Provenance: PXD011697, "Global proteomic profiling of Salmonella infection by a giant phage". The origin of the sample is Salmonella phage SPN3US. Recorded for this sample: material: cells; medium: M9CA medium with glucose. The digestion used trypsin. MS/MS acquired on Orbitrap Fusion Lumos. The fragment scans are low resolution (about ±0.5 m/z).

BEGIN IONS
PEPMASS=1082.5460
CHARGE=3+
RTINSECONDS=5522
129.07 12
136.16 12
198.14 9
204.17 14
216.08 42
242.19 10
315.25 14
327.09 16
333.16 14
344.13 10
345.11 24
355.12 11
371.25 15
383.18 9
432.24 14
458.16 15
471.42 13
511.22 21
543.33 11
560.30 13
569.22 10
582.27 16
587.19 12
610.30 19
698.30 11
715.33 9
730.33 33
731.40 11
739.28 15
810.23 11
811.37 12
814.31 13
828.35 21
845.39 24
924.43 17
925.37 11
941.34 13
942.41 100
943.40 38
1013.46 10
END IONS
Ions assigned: y2 +GK at 204.17 | y3 +E at 333.16 | y4 +V at 432.24 | y5 +Q at 560.30 | y7 +GL at 730.33 | y8 +N(deam) at 845.39 | y9 +P at 942.41 | y10 +A at 1013.46 | b2 +NT at 216.08 | b3 +E at 345.11 | b4 +L at 458.16 | b5 +E at 587.19 | b6 +Q at 715.33 | b7 +L at 828.35 | b8 +I at 941.34 | y1-H2O at 129.07 | b2-H2O at 198.14 | b3-H2O at 327.09 | b5-H2O at 569.22 | b6-NH3 at 698.30 | b7-NH3 at 811.37 | b8-NH3 or y9-H2O at 924.43 | imm(Y) at 136.16 | y7 isotope at 731.40 | y9 isotope at 943.40
Candidate: NTELEQLINDKLNSAAISDYAPN(deam)GLQVEGK
Estimated confidence: 0.90
Runners-up: nothing close
PTMs: deamidation on N23
Chemical formula: C139H225N37O52
Calculated monoisotopic mass: 3244.6099 Da
Precursor error: +1.9 ppm
Explained intensity: 72%
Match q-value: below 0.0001